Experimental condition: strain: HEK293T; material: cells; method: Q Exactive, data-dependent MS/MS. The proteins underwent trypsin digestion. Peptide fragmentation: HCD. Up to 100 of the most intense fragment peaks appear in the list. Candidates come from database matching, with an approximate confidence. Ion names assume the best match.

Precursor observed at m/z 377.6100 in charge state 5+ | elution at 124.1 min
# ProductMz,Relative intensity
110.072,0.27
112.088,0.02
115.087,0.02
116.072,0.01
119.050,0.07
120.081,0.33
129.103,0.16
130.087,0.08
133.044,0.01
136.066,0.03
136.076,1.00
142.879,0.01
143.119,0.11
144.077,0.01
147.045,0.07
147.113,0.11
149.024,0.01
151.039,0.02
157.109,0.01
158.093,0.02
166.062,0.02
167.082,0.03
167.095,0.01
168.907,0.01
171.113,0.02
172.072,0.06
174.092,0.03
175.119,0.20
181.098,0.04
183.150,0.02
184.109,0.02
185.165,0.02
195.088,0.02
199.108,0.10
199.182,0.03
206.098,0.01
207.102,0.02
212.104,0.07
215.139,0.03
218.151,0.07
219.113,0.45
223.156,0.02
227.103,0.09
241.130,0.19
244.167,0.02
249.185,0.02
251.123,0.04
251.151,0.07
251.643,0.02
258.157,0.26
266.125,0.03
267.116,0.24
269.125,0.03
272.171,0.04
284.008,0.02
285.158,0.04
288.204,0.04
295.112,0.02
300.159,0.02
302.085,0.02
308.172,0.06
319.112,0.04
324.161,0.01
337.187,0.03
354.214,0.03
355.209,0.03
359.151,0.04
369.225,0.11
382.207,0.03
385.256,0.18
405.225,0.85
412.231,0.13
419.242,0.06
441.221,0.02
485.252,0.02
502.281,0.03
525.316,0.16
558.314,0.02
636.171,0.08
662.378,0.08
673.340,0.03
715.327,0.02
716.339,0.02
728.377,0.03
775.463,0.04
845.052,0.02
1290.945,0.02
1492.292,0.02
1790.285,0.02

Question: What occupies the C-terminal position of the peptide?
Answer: It is lysine (K).

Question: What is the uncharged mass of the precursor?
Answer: Neutral mass: 1883.014 Da; formula: (m/z − 1.00728) × 5.

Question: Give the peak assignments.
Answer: [(147.113, "y1"), (218.151, "y2"), (355.209, "y3"), (412.231, "y4"), (525.316, "y5"), (662.378, "y6"), (775.463, "y7"), (258.157, "b2"), (405.225, "b3"), (502.281, "b4"), (251.643, "b4²⁺"), (728.377, "b6"), (129.103, "y1-H2O"), (130.087, "y1-NH3"), (241.130, "b2-NH3"), (485.252, "b4-NH3"), (266.125, "internal-GHA"), (269.125, "internal-PNG"), (285.158, "internal-NGI"), (308.172, "internal-HIG"), (382.207, "internal-PNGI"), (110.072, "Imm-H"), (112.088, "Imm-R-NH3"), (120.081, "Imm-F")]

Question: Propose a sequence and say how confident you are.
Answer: TRFPPEPNGILHIGHAK, almost certain, 99%